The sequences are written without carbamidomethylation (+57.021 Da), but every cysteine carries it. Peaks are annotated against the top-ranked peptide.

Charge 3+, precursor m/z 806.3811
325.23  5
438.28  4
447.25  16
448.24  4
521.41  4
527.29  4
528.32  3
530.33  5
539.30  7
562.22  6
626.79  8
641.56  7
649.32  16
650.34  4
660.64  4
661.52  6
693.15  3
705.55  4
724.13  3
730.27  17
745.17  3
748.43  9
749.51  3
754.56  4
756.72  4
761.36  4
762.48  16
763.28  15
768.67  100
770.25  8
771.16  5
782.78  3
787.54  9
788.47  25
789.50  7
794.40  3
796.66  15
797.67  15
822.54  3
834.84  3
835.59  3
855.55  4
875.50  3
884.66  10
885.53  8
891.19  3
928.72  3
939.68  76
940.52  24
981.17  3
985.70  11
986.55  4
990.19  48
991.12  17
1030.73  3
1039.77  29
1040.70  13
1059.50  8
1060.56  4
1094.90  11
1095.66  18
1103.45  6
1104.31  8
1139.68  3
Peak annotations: 447.25 -> y5, 939.68 -> y18^2+, 990.19 -> y19^2+, 1039.77 -> y20^2+, 768.67 -> y22^3+, 438.28 -> b4, 822.54 -> b8, 985.70 -> b18^2+, 730.27 -> y8-NH3, 521.41 -> b5-H2O, 448.24 -> y5 M+1
Best hit: IPQVTPADSGEYVCH[Oxidation]VSNGAGSR, fair, 65%

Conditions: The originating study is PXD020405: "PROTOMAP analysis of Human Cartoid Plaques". The sample comes from Homo sapiens. Conditions of this sample: material: carotid atherosclerotic plaque tissue; clinical group: carotid atherosclerosis; method: SDS-PAGE in-gel tryptic digest, label-free LC-MS/MS; fraction: gel band 4. The peptides result from digestion with trypsin. Fragmentation technique: CID. Fragment masses are of low resolution, good to about 0.5 m/z.